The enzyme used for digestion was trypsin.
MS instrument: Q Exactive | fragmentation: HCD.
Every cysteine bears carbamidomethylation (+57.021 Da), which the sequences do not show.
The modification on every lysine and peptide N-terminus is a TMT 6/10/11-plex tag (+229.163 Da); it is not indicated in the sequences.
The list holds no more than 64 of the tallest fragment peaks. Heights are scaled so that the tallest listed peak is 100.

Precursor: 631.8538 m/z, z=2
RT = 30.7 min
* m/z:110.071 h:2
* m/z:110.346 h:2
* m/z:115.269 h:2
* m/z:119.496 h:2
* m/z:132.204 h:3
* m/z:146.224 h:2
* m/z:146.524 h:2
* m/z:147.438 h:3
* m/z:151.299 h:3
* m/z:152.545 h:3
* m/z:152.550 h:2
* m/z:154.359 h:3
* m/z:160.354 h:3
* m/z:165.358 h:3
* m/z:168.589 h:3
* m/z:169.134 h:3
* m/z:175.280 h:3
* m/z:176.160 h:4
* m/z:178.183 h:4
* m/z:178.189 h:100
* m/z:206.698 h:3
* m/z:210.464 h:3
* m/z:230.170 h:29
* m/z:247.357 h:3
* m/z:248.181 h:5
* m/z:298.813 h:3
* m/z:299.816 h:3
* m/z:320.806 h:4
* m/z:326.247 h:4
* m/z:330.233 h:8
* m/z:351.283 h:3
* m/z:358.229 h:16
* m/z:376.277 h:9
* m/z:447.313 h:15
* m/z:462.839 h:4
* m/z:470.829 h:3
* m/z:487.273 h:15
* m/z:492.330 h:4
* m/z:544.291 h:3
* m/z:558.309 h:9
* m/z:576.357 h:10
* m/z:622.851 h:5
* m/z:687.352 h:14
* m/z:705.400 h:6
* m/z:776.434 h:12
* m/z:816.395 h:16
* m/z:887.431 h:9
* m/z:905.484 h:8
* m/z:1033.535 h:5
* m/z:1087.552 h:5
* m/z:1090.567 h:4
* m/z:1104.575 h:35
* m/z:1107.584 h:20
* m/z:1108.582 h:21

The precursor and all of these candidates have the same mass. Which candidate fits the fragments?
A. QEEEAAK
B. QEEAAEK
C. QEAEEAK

Selected: C, QEAEEAK. Matched b and y ion counts: 8 for A, 8 for B and 12 for C.

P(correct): 0.99
Peak assignments: y_1 at 376.277, y_2 at 447.313, y_3 at 576.357, y_4 at 705.400, y_5 at 776.434, y_6 at 905.484, b_1 at 358.229, b_2 at 487.273, b_3 at 558.309, b_4 at 687.352, b_5 at 816.395, b_6 at 887.431, a_1 at 330.233, prec-H2O²⁺ at 622.851, intact tag at 230.170